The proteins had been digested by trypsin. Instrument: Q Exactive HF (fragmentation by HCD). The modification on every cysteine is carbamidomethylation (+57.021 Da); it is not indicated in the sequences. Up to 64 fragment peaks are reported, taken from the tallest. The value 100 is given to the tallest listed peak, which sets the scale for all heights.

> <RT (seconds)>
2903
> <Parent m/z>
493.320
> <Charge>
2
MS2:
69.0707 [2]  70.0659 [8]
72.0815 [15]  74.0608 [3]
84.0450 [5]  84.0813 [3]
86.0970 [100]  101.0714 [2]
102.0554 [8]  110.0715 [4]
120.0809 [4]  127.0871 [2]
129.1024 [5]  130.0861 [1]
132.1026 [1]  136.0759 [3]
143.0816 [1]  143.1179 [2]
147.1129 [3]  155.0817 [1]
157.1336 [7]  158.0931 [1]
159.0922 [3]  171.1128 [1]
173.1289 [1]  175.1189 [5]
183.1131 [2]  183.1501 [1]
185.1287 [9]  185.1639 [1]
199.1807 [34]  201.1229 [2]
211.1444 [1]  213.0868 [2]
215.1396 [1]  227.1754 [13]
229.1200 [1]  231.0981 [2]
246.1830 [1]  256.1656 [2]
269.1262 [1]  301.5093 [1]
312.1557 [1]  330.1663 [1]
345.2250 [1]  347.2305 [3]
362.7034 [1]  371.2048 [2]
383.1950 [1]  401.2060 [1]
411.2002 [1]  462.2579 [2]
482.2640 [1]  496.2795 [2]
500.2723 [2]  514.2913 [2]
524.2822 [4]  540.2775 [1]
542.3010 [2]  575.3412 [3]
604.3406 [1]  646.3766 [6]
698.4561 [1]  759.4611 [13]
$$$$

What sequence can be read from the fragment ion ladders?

A neutral mass of 984.625 Da follows from the precursor at m/z 493.320 with charge 2+.

Here is the y series, read from the C-terminus and starting from water plus a proton (19.018):
y1 147.1129: +128.0951 = K
y2 246.1830: +99.0701 = V
y3 347.2305: +101.0475 = T
y4 462.2579: +115.0274 = D
y5 575.3412: +113.0833 = L/I
y6 646.3766: +71.0354 = A
y7 759.4611: +113.0845 = L/I
MH+ exceeds the last y ion by 226.17, corresponding to a mass that would fit L/I + L/I

So far the sequence reads [226.17 Da]LALDTVK, with masses in place of the unread parts. I and L are not distinguished.

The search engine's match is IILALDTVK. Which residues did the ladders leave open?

226.17 = II (calculated 226.168)
Peptide mass: 984.622 Da (calculated).

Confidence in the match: 99%
Matched peaks: 147.11 y1; 246.18 y2; 347.23 y3; 462.26 y4; 575.34 y5; 646.38 y6; 759.46 y7; 227.18 b2; 129.10 y1-H2O; 130.09 y1-NH3; 199.18 a2; 157.13 internal-LA-CO; 173.13 internal-TV-CO; 183.11 internal-TV-H2O; 185.13 internal-LA; 201.12 internal-TV; 229.12 internal-LD; 312.16 internal-LDT-H2O; 330.17 internal-LDT; 401.21 internal-ALDT; 72.08 imm. V; 74.06 imm. T; 84.08 imm. K-NH3; 86.10 imm. L/I